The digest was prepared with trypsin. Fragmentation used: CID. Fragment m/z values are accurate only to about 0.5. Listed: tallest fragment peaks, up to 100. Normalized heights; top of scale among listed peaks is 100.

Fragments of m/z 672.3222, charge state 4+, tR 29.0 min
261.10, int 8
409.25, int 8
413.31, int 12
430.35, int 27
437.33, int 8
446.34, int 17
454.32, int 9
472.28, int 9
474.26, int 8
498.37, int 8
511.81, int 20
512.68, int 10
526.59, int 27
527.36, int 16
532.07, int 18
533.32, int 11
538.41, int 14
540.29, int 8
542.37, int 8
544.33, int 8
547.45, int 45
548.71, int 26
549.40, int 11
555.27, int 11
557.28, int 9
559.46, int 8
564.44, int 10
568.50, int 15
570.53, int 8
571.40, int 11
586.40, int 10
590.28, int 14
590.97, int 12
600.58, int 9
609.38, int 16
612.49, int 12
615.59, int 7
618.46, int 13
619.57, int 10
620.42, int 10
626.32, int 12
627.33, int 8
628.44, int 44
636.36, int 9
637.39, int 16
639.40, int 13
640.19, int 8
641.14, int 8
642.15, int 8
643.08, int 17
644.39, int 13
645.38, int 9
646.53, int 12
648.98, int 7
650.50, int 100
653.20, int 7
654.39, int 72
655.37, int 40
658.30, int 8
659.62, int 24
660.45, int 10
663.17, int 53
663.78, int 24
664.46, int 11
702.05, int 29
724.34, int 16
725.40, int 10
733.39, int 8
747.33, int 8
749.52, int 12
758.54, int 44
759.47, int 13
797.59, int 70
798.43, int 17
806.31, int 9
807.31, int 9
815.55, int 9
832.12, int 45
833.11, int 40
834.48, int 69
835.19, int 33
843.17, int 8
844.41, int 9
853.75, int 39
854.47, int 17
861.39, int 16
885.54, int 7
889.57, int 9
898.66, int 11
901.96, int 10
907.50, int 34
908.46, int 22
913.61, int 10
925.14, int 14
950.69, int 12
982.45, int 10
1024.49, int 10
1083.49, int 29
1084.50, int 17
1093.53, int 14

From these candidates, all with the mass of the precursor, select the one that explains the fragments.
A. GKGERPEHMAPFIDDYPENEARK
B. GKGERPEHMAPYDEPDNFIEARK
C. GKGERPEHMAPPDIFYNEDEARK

The answer is C.

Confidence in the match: almost certain, 99%
Interpreted peaks:
ion	m/z
b8 2+	446.34
b9 2+	511.81
b10 2+	547.45
y5	618.46
b12 2+	644.39
b13 2+	702.05
y6	747.33
b14 2+	758.54
y13 2+	797.59
b15 2+	832.12
y21 3+	834.48
y7	861.39
y15 2+	898.66
b16 2+	913.61
y8	1024.49
b10	1093.53